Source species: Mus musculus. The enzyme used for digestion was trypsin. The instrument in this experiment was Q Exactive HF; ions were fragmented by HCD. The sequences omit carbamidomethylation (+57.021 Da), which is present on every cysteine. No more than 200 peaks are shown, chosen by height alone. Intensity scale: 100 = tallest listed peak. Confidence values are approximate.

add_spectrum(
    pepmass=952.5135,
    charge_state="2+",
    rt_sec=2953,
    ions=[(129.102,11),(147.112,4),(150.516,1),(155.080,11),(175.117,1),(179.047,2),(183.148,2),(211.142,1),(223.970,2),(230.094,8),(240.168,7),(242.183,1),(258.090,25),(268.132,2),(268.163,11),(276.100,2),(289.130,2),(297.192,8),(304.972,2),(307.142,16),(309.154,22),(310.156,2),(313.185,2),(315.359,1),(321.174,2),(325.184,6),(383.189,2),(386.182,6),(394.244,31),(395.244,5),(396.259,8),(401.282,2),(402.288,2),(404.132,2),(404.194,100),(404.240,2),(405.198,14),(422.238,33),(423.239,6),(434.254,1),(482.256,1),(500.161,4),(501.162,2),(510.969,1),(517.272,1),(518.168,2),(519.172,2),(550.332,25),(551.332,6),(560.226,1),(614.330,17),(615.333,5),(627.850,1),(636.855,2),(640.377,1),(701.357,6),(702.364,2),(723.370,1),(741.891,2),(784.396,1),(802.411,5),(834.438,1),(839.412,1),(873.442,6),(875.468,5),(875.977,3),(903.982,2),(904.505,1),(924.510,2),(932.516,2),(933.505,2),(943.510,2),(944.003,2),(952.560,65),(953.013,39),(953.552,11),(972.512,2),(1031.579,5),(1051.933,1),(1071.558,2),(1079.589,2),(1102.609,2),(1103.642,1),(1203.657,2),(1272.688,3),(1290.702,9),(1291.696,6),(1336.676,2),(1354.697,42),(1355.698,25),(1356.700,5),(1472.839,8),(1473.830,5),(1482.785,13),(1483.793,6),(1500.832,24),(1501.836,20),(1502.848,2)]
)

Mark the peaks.
147.112 [y1+], 307.142 [y2+], 404.194 [y3+], 517.272 [y4+], 614.330 [y5+], 701.357 [y6+], 802.411 [y7+], 873.442 [y8+], 972.512 [y9+], 1354.697 [y13+], 1482.785 [y14+], 741.891 [y14++], 875.468 [y17++], 903.982 [y18++], 155.080 [b2+], 309.154 [b4+], 422.238 [b5+], 550.332 [b6+], 932.516 [b10+], 1031.579 [b11+], 1102.609 [b12+], 1203.657 [b13+], 1290.702 [b14+], 1500.832 [b16+], 129.102 [y1-H2O+], 289.130 [y2-H2O+], 386.182 [y3-H2O+], 784.396 [y7-H2O+], 1336.676 [y13-H2O+], 1272.688 [b14-H2O+], 636.855 [b14-H2O++], 394.244 [a5+], 1472.839 [a16+], 943.510 [precursor-H2O++], 183.148 [int PL-CO], 211.142 [int PL], 230.094 [int PC-CO], 242.183 [int IK], 258.090 [int PC], 268.163 [int PGI], 325.184 [int GPGI], 383.189 [int PGEV], 396.259 [int PGIK], 482.256 [int PGEVV], 310.156 [b4+ isotope], 395.244 [a5+ isotope], 405.198 [y3+ isotope], 423.239 [b5+ isotope], 551.332 [b6+ isotope], 615.333 [y5+ isotope], 702.364 [y6+ isotope], 875.977 [y17++ isotope], 944.003 [precursor-H2O++ isotope], 1291.696 [b14+ isotope], 1355.698 [y13+ isotope], 1356.700 [y13+ 2nd isotope], 1473.830 [a16+ isotope], 1483.793 [y14+ isotope], 1501.836 [b16+ isotope], 1502.848 [b16+ 2nd isotope]

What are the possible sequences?
PGPGIKPGEVVATSPLPCK
Estimated probability: 0.99